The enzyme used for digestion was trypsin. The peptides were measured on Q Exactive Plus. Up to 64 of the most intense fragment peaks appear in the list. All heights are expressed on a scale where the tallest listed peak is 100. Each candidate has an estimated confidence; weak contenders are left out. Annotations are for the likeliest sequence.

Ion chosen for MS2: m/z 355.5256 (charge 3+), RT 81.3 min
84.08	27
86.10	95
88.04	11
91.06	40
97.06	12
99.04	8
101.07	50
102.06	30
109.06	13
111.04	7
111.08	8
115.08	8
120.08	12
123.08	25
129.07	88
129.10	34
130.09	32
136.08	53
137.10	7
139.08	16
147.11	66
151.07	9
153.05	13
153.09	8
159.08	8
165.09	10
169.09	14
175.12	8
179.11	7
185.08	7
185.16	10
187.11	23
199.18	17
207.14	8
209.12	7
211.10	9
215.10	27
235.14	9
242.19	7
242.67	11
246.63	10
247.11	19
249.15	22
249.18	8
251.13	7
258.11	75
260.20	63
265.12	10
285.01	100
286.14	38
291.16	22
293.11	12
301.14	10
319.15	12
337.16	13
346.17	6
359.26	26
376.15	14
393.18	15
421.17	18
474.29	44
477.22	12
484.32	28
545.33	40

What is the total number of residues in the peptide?
It contains 10 residues.

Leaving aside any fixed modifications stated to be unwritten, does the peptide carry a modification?
None to report.

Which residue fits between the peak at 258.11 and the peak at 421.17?
Delta = 163.06; match: tyrosine (Y) (residue mass 163.06).

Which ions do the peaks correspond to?
- 86.10: imm L/I
- 129.07: b(2)
- 258.11: b(3)
- 147.11: y(1)
- 260.20: y(2)
- 136.08: imm Y
- 101.07: a(2)
- 474.29: y(4)
- 545.33: y(5)
- 286.14: internal VAD
- 129.10: y(1)-H2O
- 130.09: y(1)-NH3
- 102.06: imm E
- 215.10: internal DV
- 84.08: imm K-NH3
- 359.26: y(3)
- 187.11: internal DV-CO
- 421.17: b(4)
- 393.18: a(4)
- 293.11: internal EY
- 88.04: imm D
- 265.12: internal EY-CO
- 242.19: y(2)-H2O

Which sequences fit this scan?
GAEYVADVLK
Reliability: 0.99

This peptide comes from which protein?
Scinderin (Scin, Q60604), residues 565 to 574.

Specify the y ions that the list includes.
y1, y2, y3, y4 and y5.

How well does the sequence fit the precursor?
m/z calculated: 355.5256. Resulting error: 0.0 ppm.

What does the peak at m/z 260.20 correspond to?
m/z 260.20 is assigned as y(2), that is, the last 2 residues (LK), charge 1+.